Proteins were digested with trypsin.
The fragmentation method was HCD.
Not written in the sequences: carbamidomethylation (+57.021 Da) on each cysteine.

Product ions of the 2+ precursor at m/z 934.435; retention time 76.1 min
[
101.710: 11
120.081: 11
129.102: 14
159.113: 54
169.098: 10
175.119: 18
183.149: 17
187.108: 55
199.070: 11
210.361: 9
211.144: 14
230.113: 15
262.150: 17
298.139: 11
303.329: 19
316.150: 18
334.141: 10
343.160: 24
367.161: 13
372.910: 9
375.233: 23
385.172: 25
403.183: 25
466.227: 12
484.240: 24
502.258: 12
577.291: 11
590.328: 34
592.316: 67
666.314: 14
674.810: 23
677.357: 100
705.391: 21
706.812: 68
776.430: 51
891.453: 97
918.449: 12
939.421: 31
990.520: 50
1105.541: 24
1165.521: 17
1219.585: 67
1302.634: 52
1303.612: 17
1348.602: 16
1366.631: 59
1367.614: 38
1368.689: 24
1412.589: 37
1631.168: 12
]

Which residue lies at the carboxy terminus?
That is arginine (R).

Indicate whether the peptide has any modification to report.
Yes; oxidation on M6.

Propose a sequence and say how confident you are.
SVESVM(ox)NDVDVSSQLSR
Probability: 99%

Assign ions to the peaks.
mz,ion
159.11,a2
169.10,b2-H2O
175.12,y1
187.11,b2
262.15,y2
298.14,b3-H2O
316.15,b3
334.14,internal SVM(ox)
375.23,y3
385.17,b4-H2O
403.18,b4
484.24,b5-H2O
502.26,b5
590.33,y5
674.81,y12-H2O++
677.36,y6
776.43,y7
891.45,y8
990.52,y9
1105.54,y10
1219.59,y11
1302.63,y12-CH4SO
1348.60,y12-H2O
1366.63,y12

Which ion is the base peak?
The signal at m/z 677.357 corresponds to y6, namely the last 6 residues (SSQLSR), charge 1+.

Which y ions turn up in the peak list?
y1, y2, y3, y5, y6, y7, y8, y9, y10, y11 and y12.

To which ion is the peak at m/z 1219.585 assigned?
m/z 1219.585 is y11: the last 11 residues (NDVDVSSQLSR), charge 1+.

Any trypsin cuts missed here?
No.